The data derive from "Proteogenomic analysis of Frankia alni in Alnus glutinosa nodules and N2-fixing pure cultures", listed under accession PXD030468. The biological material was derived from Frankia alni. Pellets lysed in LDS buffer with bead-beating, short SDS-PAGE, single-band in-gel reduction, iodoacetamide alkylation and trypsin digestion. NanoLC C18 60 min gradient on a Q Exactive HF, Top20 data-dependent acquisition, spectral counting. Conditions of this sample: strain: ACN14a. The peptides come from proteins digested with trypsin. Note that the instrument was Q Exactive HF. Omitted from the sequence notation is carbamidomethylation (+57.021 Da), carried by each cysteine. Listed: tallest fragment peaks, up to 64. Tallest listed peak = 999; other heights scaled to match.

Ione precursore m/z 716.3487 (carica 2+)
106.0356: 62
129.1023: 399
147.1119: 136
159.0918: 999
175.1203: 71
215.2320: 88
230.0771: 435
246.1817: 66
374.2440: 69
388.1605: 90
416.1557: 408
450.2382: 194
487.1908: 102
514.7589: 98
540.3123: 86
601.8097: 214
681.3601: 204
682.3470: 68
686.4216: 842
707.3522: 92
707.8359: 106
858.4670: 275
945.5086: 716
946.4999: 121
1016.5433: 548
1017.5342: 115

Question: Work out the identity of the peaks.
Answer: 129.1023 -> y1-H2O | 147.1119 -> y1 | 159.0918 -> imm. W | 230.0771 -> b2 | 246.1817 -> y2 | 374.2440 -> y3 | 388.1605 -> a3 | 416.1557 -> b3 | 487.1908 -> b4 | 540.3123 -> internal PSKQV | 601.8097 -> y11(2+) | 686.4216 -> y6 | 707.3522 -> prec-H2O(2+) | 707.8359 -> prec-NH3(2+) | 858.4670 -> y8 | 945.5086 -> y9 | 1016.5433 -> y10

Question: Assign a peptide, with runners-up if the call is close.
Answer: DNWASGDPSKQVK
Estimated confidence: very high

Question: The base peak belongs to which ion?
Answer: For m/z 159.0918, the assignment is imm. W: the immonium ion of tryptophan.

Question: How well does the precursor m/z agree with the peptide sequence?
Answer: Error in ppm: +2.7 (calculated m/z 716.3468).

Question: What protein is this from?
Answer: ATP synthase subunit alpha (atpA, Q0RDB2), residues 192 to 204.

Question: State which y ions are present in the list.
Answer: y1, y2, y3, y6, y8, y9, y10 and y11.